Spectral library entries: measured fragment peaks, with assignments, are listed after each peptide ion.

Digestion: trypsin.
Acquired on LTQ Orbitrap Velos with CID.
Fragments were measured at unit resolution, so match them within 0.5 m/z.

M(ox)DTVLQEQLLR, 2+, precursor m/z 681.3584
899.6; 1000 (y7)
672.6; 601 (prec-H2O^2)
786.6; 594 (y6)
658.5; 424 (y5)
900.6; 325 (y7 M+1)
671.7; 286
998.7; 251 (y8)
529.4; 232 (y4)
649.5; 227
663.6; 217
445.3; 206 (b4-H2O)
576.3; 182 (b5)
1187.7; 170 (b10)
1099.8; 166 (y9)
401.3; 164 (y3)
787.5; 155 (y6 M+1)
773.5; 144
263.0; 129 (b2)
346.1; 127 (b3-H2O)
1074.6; 118 (b9)
558.3; 112 (b5-H2O)
463.2; 110 (b4)
774.5; 107
598.8; 104
660.4; 104
999.7; 102 (y8 M+1)
833.4; 100 (b7)
659.5; 99 (y5 M+1)
1081.7; 97 (y9-H2O)
532.4; 96
961.6; 90 (b8)
640.6; 89
662.7; 88
364.1; 87 (b3)
704.5; 83 (b6)
541.4; 81
587.6; 79
960.8; 78
288.2; 75 (y2)
1188.7; 75 (b10 M+1)
661.5; 72
1100.8; 71 (y9 M+1)
669.4; 65
882.7; 65
1082.7; 64
664.5; 63
417.2; 62
897.4; 61
569.4; 61
815.4; 59 (b7-H2O)
898.3; 55
1075.6; 52 (b9 M+1)
533.4; 51
1169.8; 50 (b10-H2O)
776.7; 50
1057.7; 50
542.1; 49
873.8; 44
431.3; 43
829.5; 43
959.6; 42
551.3; 42
470.3; 41
769.5; 41 (y6-NH3)
657.0; 40
768.6; 39
872.7; 39
435.3; 38 (a4)
550.5; 38
1019.7; 36
1170.7; 36
512.3; 35 (y4-NH3)
1129.8; 35
828.5; 35
577.4; 34 (b5 M+1)
929.9; 34
570.4; 34
452.3; 33
303.2; 33
588.5; 33
962.6; 32 (b8 M+1)
1056.6; 32 (b9-H2O)
775.5; 32
530.4; 31 (y4 M+1)
650.5; 31
890.7; 30
673.5; 30
584.4; 30
623.5; 30
641.6; 30
943.6; 29
1061.7; 29
642.5; 29
419.3; 29
598.1; 29
552.4; 28
705.5; 28 (b6 M+1)
637.4; 27
670.4; 27
402.3; 26 (y3 M+1)
Reliability: 99%